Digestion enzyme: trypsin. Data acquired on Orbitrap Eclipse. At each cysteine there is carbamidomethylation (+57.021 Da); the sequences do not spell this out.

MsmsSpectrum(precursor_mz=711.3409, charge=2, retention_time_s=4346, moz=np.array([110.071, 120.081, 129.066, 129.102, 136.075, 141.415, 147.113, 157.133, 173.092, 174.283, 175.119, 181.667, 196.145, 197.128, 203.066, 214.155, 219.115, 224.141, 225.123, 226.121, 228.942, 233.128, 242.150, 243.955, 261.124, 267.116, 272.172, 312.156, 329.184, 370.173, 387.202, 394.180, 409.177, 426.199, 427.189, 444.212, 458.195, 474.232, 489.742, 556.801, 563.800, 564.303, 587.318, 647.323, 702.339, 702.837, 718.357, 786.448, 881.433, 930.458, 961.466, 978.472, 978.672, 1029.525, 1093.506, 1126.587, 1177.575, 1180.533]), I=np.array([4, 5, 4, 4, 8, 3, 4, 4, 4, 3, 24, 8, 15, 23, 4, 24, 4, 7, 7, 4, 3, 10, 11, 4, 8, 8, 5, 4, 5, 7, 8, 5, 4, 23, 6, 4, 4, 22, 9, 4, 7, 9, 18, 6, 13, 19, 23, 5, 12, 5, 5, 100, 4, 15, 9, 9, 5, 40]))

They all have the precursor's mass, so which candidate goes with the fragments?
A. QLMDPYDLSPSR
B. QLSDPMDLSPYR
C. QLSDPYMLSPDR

Option C. Looking at matched b and y ions, we get 4 for A, 10 for B and 14 for C.

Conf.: almost certain
Ion assignments:
y8	978.472
y10	1180.533
a2	214.155
y1	175.119
y6	718.357
b4-H2O	426.199
y4	474.232
prec-NH3++	702.837
y5	587.318
prec-H2O++	702.339
y7	881.433
b2	242.150
int. PY-CO	233.128
y9	1093.506
y8++	489.742
y3	387.202
int. PY	261.124
Imm-Y	136.075
b2-NH3	225.123
b2-H2O	224.141
y3-NH3	370.173
y11++	647.323
b4-NH3	427.189
b3	329.184
b3-NH3	312.156
b4	444.212
int. SD	203.066